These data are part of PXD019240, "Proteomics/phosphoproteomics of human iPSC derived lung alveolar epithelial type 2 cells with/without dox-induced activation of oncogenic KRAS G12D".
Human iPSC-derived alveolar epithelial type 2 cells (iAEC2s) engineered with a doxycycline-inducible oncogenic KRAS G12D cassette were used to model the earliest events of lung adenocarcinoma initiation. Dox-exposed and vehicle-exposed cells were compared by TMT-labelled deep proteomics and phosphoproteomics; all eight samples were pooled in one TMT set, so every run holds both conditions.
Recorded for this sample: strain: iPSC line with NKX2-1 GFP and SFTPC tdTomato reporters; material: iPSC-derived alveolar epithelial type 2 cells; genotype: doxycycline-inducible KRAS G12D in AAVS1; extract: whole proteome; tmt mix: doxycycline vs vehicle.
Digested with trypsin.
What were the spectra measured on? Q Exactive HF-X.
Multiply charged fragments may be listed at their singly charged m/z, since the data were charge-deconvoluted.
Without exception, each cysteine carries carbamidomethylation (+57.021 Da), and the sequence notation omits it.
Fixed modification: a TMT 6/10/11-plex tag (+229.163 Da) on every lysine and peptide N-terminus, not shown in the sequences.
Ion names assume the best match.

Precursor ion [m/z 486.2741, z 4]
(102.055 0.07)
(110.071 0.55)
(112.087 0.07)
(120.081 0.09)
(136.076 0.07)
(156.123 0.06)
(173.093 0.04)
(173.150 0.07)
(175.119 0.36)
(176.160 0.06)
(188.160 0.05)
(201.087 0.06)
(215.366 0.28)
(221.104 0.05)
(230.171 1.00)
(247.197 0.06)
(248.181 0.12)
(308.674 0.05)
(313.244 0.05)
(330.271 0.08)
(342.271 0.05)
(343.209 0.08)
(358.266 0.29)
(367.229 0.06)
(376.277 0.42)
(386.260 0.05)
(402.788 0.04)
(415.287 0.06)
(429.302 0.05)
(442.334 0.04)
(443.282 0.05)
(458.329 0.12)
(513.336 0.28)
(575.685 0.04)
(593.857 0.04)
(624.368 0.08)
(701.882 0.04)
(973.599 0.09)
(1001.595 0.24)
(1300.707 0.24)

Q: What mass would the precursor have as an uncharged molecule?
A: 1941.067 Da, where the mass equals 4 times (m/z − 1.00728).

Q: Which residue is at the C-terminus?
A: Lysine, written K.

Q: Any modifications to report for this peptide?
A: Modifications to report: none.

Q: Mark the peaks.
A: cleaved tag 230.17, H immonium 110.07, y1 376.28, y1-H2O 358.27, y2 513.34, b8 1300.71, b5 1001.60, a5 973.60, y3-H2O 624.37, Y immonium 136.08, E immonium 102.06, b1 367.23

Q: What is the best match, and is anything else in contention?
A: HGGYKPSDEHK - confident, 99%

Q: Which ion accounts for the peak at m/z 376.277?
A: The peak at m/z 376.277 comes from y1, that is, the last residue (K), charge 1+.

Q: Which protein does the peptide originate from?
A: Creatine kinase B-type (CKB, P12277), residues 97 to 107.

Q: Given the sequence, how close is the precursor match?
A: The calculated m/z comes out at 486.2742, for an error of -0.2 ppm.